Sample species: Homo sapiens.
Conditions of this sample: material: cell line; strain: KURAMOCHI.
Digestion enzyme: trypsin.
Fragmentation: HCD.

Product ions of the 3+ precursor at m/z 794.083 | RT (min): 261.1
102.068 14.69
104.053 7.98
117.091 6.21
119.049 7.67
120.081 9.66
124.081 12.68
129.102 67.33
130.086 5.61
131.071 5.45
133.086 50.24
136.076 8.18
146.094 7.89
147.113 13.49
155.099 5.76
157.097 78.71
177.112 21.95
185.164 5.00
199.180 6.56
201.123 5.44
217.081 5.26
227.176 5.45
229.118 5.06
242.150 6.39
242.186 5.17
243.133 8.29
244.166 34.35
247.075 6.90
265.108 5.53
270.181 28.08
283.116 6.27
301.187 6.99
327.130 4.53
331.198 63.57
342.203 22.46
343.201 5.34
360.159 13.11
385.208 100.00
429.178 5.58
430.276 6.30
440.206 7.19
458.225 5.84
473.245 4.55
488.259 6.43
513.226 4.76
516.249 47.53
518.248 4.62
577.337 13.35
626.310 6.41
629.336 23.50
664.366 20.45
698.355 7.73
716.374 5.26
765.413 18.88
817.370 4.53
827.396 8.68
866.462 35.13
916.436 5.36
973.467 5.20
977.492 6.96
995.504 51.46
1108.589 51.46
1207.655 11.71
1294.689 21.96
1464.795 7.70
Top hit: [Carbamyl]-LIDMLSEAGLSVIETTSFVSPK
P(correct): 0.99
Modifications: carbamylation on the N-terminus | Chemical formula: C105H174N24O36S | Backbone bonds with an ion: 18 of 21 | Protein's organism: Homo sapiens | Measured neutral mass: 2379.227 Da | Order not shown by the fragments: S6-A8, F18-V19
Matched peaks:
ion	m/z
imm(M)	104.053
imm(F)	120.081
a1	129.102
y1-NH3	130.086
y1	147.113
b1	157.097
LS internal	201.123
SE internal	217.081
ID internal	229.118
AGL internal	242.150
a2	242.186
IE internal	243.133
y2	244.166
DM internal	247.075
b2	270.181
y3	331.198
VIE internal	342.203
IDM internal	360.159
b3	385.208
IDML internal	473.245
b4	516.249
y5	577.337
b5	629.336
y6	664.366
b6-H2O	698.355
y7	765.413
b7-H2O	827.396
y8	866.462
b8	916.436
b9	973.467
y9-H2O	977.492
y9	995.504
y10	1108.589
y11	1207.655
y12	1294.689
y14	1464.795